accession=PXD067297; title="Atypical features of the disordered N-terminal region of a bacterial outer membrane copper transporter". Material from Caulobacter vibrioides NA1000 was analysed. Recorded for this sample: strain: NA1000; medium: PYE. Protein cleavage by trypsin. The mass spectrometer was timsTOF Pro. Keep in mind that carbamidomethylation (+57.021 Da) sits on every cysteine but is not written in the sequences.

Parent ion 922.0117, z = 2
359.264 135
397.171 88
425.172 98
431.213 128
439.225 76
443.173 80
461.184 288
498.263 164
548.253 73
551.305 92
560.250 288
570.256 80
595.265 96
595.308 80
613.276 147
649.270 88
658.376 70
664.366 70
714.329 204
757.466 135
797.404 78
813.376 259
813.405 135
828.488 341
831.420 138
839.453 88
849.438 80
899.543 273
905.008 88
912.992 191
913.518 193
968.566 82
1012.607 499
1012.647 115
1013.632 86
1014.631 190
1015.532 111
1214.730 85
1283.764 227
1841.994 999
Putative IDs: {"ETTEVATVLAANQGVVLK": 0.90}
Elemental formula: C80H139N21O28
Bond coverage: 7 of 17
From protein: DUF4139 domain-containing protein (CCNA_01090, A0A0H3C8L8)
Position in protein: 112-129
Species: Caulobacter vibrioides
Stretches of unproven order: E1-E4, A6-V8, N12-V15, V16-K18
Ion assignments: 359.264 (y3), 431.213 (internal TTEV), 443.173 (b4-H2O), 461.184 (b4), 560.250 (b5), 613.276 (b6-H2O), 714.329 (b7-H2O), 757.466 (y7), 813.405 (b8-H2O), 828.488 (y8), 831.420 (b8), 899.543 (y9), 912.992 (p-H2O^2), 1012.607 (y10), 1015.532 (b10), 1283.764 (y13)